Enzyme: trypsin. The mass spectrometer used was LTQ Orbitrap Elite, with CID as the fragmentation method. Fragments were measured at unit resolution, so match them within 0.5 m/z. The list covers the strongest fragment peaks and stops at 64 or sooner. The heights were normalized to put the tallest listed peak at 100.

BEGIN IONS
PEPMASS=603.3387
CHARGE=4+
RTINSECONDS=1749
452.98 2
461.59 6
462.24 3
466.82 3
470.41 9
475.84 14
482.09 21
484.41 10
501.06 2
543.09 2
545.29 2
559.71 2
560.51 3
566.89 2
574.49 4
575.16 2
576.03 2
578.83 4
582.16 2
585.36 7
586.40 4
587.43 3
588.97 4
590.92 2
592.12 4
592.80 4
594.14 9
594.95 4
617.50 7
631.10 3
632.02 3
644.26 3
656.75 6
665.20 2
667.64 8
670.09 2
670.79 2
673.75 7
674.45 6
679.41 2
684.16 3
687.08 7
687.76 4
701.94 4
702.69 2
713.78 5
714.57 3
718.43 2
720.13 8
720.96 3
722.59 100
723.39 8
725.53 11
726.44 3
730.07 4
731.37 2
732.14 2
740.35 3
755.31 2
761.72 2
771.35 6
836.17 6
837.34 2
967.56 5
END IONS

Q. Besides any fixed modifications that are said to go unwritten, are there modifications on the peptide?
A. No, none.

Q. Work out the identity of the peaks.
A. 722.59 -> y13^2+, 482.09 -> y13^3+, 725.53 -> y19^3+, 740.35 -> b6, 967.56 -> b8 +NL, 484.41 -> b8^2+

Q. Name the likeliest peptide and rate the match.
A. VHKLFDNLPLSEESSQGLRLK (99%)

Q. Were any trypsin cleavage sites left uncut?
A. Cleavage was missed after K3 and R19, for a total of 2.

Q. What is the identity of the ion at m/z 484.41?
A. The identity of the m/z 484.41 peak is b8^2+: the first 8 residues (VHKLFDNL), charge 2+.

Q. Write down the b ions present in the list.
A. b6 and b8.